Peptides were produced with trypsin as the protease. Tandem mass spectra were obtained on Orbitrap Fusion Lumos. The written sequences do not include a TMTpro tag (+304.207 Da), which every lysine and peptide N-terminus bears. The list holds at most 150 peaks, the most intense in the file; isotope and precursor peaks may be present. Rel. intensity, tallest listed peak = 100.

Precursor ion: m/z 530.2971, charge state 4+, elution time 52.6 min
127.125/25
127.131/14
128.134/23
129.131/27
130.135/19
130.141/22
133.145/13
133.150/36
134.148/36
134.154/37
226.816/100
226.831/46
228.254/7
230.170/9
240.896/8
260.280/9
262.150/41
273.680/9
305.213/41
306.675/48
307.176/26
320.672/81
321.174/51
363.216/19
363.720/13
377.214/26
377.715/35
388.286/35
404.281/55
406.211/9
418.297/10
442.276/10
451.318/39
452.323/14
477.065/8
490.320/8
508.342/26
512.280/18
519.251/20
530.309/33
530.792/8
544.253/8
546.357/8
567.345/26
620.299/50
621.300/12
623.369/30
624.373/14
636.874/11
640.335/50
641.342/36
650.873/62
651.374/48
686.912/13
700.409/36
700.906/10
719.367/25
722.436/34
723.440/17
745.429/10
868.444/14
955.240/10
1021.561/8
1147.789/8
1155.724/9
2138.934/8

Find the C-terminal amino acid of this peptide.
R (arginine).

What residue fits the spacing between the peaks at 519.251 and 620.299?
Measured gap 101.048 versus residue mass 101.048: a match to threonine (T).

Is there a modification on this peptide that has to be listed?
Modifications to report: none.

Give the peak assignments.
  262.150 y2 +SR
  519.251 y5 +AAD
  620.299 y6 +T
  719.367 y7 +V
  404.281 b1 +V
  567.345 b2 +Y
  650.873 b6++
  700.409 b7++ +V
  305.213 intact tag
  127.125 tag reporter
  127.131 tag reporter
  128.134 tag reporter
  129.131 tag reporter
  130.135 tag reporter
  130.141 tag reporter
  133.145 tag reporter
  133.150 tag reporter
  134.148 tag reporter
  134.154 tag reporter
  621.300 y6 13C
  651.374 b6++ 13C
  700.906 b7++ 13C

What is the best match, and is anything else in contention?
VYEGDKVVTAADSR (confidence 99%)

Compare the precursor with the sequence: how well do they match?
The calculated m/z is 530.2976, so the error is -1.0 ppm.

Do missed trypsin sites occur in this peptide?
The number of missed sites is 1: after K6.

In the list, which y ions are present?
y2, y5, y6 and y7.